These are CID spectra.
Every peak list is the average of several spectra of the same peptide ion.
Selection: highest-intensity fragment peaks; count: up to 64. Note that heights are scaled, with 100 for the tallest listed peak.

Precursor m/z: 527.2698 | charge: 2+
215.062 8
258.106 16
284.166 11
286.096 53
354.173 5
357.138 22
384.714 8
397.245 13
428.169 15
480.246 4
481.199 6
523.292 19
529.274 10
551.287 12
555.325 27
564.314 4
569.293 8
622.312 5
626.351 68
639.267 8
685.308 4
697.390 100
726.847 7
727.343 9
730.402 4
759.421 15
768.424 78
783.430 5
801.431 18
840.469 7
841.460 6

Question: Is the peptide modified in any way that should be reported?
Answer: Yes. Modification list: acetylation on the N-terminus.

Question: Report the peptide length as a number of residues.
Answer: Residue count: 11.

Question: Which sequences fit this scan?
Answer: [Acetyl]-GDAAAAGTLHK
Probability correct: 99%
Competing matches: none close

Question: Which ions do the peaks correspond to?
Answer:
284.166 y2 +HK
397.245 y3 +L
555.325 y5 +GT
626.351 y6 +A
697.390 y7 +A
768.424 y8 +A
384.714 y8^2
215.062 b2 +[Acetyl]-GD
286.096 b3 +A
357.138 b4 +A
428.169 b5 +A
481.199 b6-H2O
639.267 b8-H2O
258.106 a3